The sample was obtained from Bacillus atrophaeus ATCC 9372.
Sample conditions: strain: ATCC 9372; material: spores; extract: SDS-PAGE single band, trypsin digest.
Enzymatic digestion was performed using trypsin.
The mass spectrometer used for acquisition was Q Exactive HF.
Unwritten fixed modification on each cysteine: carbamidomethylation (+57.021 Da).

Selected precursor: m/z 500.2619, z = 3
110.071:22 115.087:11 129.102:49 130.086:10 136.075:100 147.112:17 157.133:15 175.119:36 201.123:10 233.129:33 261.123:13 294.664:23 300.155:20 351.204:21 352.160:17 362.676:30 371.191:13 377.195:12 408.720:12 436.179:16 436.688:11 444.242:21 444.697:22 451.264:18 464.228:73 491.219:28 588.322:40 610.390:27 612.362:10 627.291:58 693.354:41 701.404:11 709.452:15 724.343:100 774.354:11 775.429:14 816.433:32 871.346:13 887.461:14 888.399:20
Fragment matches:
y1: 175.12
y3: 377.20
y4: 464.23
y5: 627.29
y6: 724.34
y6^2: 362.68
b6: 775.43
internal-YP-CO: 233.13
internal-YP: 261.12
internal-QEL: 371.19
imm Y: 136.08
Best candidate: IKQELYPYSMAR [near certain, 99%]
PTMs: none | Chemical formula: C68H107N17O19S | Precursor mass error: -0.7 ppm | Bond coverage: 5 of 11 | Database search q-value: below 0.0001 | Source protein: Acetyltransferase (BATR1942_16980, A0ABM5M292) | Measured neutral mass: 1497.764 Da